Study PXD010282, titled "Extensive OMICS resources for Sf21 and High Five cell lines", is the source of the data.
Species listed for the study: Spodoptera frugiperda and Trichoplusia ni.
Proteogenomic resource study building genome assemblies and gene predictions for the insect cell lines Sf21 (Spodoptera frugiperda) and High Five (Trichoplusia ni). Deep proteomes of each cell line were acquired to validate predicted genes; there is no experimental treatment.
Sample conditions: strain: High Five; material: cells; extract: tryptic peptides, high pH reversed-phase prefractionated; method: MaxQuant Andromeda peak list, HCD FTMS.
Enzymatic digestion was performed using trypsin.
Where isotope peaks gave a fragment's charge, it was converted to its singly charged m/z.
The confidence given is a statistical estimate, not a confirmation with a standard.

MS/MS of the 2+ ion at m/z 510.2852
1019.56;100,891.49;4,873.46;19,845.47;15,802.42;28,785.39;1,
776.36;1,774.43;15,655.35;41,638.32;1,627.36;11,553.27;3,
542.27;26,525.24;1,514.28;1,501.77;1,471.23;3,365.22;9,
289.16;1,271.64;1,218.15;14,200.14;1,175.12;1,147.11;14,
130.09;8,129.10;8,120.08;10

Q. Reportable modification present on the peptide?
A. No, nothing to report.

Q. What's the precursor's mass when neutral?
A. That works out to 1018.556 Da: (m/z − 1.00728) × 2.

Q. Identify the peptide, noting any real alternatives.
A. RAENAIFAK
Reliability: 99%
Other possibilities: none close

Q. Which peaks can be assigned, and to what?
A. 147.11 is y1 | 218.15 is y2 | 365.22 is y3 | 471.23 is b4 | 542.27 is b5 | 271.64 is b5++ | 655.35 is b6 | 802.42 is b7 | 873.46 is b8 | 129.10 is y1-H2O | 130.09 is y1-NH3 | 200.14 is y2-H2O | 525.24 is b5-NH3 | 638.32 is b6-NH3 | 785.39 is b7-NH3 | 514.28 is a5 | 627.36 is a6 | 774.43 is a7 | 845.47 is a8 | 501.77 is p-NH3++ | 1019.56 is p | 120.08 is imm F